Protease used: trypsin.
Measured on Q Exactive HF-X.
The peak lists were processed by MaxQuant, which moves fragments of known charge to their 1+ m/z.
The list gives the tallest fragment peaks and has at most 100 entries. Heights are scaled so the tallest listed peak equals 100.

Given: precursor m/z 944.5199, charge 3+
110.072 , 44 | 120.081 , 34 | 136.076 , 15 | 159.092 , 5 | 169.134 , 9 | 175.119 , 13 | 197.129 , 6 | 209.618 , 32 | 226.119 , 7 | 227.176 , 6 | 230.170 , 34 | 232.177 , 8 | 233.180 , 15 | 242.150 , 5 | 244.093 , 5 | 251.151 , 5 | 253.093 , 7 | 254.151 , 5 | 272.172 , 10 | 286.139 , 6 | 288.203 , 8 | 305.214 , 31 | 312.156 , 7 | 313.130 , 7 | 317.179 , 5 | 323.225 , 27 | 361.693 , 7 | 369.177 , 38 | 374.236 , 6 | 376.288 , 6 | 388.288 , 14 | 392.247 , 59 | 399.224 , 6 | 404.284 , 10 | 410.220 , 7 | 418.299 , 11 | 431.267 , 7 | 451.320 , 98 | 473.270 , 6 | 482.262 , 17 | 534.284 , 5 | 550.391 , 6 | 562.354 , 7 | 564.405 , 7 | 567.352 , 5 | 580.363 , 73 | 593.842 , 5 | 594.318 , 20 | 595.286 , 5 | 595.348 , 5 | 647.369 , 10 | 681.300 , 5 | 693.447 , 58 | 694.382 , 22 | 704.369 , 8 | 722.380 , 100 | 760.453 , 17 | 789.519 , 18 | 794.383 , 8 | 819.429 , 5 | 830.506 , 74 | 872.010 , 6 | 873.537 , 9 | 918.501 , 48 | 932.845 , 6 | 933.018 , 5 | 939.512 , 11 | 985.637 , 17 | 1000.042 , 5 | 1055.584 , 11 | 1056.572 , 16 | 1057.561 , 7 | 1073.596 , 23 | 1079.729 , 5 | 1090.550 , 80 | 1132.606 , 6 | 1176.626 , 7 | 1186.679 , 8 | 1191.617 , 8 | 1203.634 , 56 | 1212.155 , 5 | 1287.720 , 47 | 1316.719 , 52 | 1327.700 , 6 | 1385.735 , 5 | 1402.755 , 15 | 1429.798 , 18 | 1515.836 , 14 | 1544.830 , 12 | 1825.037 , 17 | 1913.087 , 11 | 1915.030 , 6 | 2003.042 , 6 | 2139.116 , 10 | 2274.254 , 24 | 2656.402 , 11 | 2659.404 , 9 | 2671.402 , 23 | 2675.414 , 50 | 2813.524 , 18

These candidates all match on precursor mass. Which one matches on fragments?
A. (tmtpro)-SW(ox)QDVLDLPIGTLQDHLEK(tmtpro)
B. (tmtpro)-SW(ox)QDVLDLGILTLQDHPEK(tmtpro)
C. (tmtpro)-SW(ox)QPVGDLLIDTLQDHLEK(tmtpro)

(tmtpro)-SW(ox)QPVGDLLIDTLQDHLEK(tmtpro), option C. Count the b and y ions that match: 15 for A, 7 for B and 23 for C.

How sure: very likely
Annotation: imm H at 110.07; imm W at 159.09; int. PV-28 at 169.13; int. PV at 197.13; int. QP at 226.12; int. LL at 227.18; int. LQ at 242.15; int. QD at 244.09; int. HL at 251.15; int. DH at 253.09; int. PVG at 254.15; int. GDL at 286.14; whole tag at 305.21; int. PVGD at 369.18; b1 at 392.25; int. GDLL at 399.22; y1 at 451.32; y5^2 at 473.27; int. PVGDL at 482.26; y2-18 at 562.35; y2 at 580.36; y7^2 at 593.84; b2 at 594.32; int. PVGDLL at 595.35; y3 at 693.45; a3 at 694.38; b3-18 at 704.37; b3 at 722.38; b4 at 819.43; y4 at 830.51; b5 at 918.50; y16^2 at 1055.58; y6-17 at 1056.57; y6-17 M+1 at 1057.56; y6 at 1073.60; b7 at 1090.55; y7 at 1186.68; b8 at 1203.63; y8 at 1287.72; b9 at 1316.72; y9-17 at 1385.74; y9 at 1402.76; b10 at 1429.80; y10 at 1515.84; b11 at 1544.83; b16 at 2139.12